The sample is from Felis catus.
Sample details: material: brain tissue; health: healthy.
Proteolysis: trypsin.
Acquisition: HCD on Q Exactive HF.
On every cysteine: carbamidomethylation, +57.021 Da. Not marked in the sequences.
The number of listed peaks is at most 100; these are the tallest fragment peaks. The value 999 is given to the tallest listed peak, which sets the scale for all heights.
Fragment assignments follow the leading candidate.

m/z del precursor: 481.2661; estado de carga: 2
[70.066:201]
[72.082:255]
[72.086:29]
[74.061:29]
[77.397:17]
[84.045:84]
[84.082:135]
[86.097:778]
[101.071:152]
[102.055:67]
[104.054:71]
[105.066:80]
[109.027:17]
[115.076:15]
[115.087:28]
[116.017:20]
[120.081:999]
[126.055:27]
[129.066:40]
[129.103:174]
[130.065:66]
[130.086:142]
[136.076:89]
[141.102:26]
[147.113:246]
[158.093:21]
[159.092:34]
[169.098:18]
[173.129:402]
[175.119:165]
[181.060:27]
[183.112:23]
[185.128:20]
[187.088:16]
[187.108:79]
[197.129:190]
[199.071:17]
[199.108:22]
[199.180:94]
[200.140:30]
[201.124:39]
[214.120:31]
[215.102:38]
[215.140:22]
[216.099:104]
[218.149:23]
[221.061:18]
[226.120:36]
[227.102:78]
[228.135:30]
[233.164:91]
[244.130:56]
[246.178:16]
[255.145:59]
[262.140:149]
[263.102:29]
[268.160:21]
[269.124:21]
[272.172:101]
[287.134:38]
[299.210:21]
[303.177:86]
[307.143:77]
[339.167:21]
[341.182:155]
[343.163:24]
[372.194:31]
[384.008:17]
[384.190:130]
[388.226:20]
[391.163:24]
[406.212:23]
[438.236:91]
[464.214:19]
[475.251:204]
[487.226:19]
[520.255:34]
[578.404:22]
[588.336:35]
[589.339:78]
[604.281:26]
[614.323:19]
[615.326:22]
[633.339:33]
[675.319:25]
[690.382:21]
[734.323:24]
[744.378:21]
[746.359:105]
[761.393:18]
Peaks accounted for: imm V at 72.082, a1 at 74.061, imm Q-17 at 84.045, imm K-17 at 84.082, imm L/I at 86.097, imm Q at 101.071, y1-18 at 129.103, y1-17 at 130.086, y1 at 147.113, a2 at 173.129, b2-18 at 183.112, b2 at 201.124, y2 at 307.143, y3 at 406.212, y4 at 520.255, y5 at 633.339, y6-17 at 744.378, y6 at 761.393
Shortlist:
#1 TVQLNVCK	99%
Chemical formula: C40H72N12O13S
Mass error: +11.8 ppm
Share of listed intensity explained: 36%
Backbone bonds with an ion: 6 of 7
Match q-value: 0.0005